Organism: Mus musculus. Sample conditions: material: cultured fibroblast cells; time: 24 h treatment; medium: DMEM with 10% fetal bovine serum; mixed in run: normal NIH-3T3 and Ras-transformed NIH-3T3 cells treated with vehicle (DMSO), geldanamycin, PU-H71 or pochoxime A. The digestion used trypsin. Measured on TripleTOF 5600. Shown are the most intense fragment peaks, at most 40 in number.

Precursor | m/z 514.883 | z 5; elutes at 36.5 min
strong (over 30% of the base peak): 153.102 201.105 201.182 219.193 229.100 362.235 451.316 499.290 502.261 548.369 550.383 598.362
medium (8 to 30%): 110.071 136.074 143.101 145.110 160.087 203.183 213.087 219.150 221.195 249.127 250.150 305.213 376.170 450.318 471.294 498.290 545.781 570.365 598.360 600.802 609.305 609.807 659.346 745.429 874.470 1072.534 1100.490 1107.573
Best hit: (itraq8)-GHVFEESQVAGTPMFVVK(itraq8)
How sure: firm
Close rivals: none
Matched intensity: 62%; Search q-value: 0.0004; Measured neutral mass: 2569.379 Da
Fragment assignments: y1+ = 451.316, b2+ = 499.290, y2+ = 550.383, b3+ = 598.362, b1+ = 362.235, internal-PM = 229.100, internal-PM-CO = 201.105, b6++ = 502.261, b2++ = 250.150, b5+ = 874.470, internal-PMF = 376.170, b8++ = 609.807, immonium H = 110.071, b8-H2O++ = 600.802, a2+ = 471.294, b7-H2O+ = 1072.534, b4+ = 745.429, b7++ = 545.781, a3+ = 570.365, b9++ = 659.346, tag ion = 305.213